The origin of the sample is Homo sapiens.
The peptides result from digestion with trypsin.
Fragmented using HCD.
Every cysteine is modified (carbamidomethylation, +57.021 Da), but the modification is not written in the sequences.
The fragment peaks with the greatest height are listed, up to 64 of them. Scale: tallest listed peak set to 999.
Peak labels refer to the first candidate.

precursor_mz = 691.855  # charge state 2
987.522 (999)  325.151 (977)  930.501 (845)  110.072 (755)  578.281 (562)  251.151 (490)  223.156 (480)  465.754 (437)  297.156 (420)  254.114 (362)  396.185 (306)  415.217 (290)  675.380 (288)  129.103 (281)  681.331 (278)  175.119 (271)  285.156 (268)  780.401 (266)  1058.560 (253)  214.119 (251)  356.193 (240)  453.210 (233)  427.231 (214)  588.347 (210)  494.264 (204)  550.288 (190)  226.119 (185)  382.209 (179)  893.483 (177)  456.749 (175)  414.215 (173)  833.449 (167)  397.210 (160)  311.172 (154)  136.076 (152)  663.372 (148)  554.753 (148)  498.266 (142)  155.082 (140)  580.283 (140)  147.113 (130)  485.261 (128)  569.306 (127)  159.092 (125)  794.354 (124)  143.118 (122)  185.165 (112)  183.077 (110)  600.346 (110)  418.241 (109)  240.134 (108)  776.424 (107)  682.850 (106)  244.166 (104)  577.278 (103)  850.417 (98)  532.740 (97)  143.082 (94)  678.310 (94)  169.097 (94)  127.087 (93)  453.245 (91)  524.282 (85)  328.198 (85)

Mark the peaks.
m/z 987.522: y11
m/z 325.151: b4
m/z 930.501: y10
m/z 465.754: y10++
m/z 297.156: a4
m/z 254.114: b3
m/z 396.185: b5
m/z 675.380: y7
m/z 175.119: y1
m/z 285.156: int AAAA
m/z 1058.560: y12
m/z 214.119: int AAA
m/z 453.210: b6
m/z 588.347: y6
m/z 494.264: y11++
m/z 226.119: a3
m/z 456.749: y10-H2O++
m/z 833.449: y9
m/z 155.082: a2
m/z 485.261: y11-H2O++
m/z 183.077: b2
m/z 418.241: y4
m/z 776.424: y8
m/z 682.850: parent-H2O++
m/z 143.082: int AA

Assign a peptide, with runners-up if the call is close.
[-17.0265]-QAAAAGPGTSGLAATR
Estimated confidence: 99%

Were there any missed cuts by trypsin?
No missed cleavages.

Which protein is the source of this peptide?
Tumor necrosis factor alpha-induced protein 2 (TNFAIP2, Q03169), residues 167 to 182.

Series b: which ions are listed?
b2, b3, b4, b5 and b6.